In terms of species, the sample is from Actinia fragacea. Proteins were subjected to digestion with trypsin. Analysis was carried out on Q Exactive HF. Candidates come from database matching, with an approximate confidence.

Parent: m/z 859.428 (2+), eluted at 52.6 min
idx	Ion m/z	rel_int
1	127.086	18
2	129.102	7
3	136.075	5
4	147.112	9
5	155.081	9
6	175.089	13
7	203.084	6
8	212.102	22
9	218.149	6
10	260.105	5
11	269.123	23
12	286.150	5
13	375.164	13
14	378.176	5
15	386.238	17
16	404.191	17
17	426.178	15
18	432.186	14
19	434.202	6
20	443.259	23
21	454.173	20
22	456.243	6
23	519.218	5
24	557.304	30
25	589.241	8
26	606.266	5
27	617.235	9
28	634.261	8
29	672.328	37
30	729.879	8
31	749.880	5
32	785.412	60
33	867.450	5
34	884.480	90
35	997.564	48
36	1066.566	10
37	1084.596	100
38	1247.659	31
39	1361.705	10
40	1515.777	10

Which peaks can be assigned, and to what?
147.112 [y1+]; 218.149 [y2+]; 386.238 [y4+]; 443.259 [y5+]; 557.304 [y6+]; 672.328 [y7+]; 785.412 [y8+]; 884.480 [y9+]; 997.564 [y10+]; 1084.596 [y11+]; 1247.659 [y12+]; 1361.705 [y13+]; 729.879 [y14++]; 1515.777 [y15+]; 203.084 [b2+]; 260.105 [b3+]; 634.261 [b6+]; 129.102 [y1-H2O+]; 867.450 [y9-NH3+]; 749.880 [y15-NH3++]; 454.173 [b5-NH3+]; 617.235 [b6-NH3+]; 175.089 [a2+]; 606.266 [a6+]; 127.086 [int. GP-CO]; 155.081 [int. GP]; 212.102 [int. PN]; 269.123 [int. GPN]; 375.164 [int. PNY]; 432.186 [int. GPNY]; 136.075 [immonium Y]

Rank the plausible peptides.
AMGPNYSIVLDNGPAAK, probable, 90%

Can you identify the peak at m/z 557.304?
Peak m/z 557.304 -> y6+: the last 6 residues (NGPAAK), charge 1+.

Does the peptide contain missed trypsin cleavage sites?
Zero.

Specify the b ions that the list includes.
b2, b3 and b6.

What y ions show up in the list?
y1, y2, y4, y5, y6, y7, y8, y9, y10, y11, y12, y13, y14 and y15.